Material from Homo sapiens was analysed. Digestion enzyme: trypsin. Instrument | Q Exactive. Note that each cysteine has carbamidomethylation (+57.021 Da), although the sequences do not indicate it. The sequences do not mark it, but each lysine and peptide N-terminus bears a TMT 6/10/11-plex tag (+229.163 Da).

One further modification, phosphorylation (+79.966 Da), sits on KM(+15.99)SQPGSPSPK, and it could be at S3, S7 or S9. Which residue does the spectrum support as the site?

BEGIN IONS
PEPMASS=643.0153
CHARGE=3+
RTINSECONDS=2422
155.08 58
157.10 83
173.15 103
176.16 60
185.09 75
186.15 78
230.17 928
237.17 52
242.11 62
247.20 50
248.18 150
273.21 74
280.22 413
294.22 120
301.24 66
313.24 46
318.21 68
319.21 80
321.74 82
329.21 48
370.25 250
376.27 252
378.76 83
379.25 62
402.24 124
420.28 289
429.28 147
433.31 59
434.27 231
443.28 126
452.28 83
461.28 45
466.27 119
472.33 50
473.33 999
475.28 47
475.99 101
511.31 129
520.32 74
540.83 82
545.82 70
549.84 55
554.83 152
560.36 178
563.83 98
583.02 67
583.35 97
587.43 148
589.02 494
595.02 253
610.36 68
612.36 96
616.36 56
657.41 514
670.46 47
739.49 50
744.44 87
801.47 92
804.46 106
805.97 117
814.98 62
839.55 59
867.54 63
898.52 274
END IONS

The modification is assigned to S3: KM(+15.99)S(+79.97)QPGSPSPK. S3 fits y5+ at 744.44, y6+ at 801.47 and y7+ at 898.52; the alternative, S7, fails to. Placement on S3 fits y3+ at 560.36, y4+ at 657.41 and y7+ at 898.52; placement on S9 does not.

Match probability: 99%
Fragment matches: intact tag at 230.17, y2++ at 237.17, PGS internal at 242.11, b1++ at 294.22, y4++ at 329.21, y1+ at 376.27, b3-H3PO4++ at 402.24, b4-H3PO4++ at 466.27, y2+ at 473.33, y3+ at 560.36, b1+ at 587.43, p-H3PO4+++ at 610.36, y4+ at 657.41, b2-CH4SO+ at 670.46, y5+ at 744.44, y6+ at 801.47, y7+ at 898.52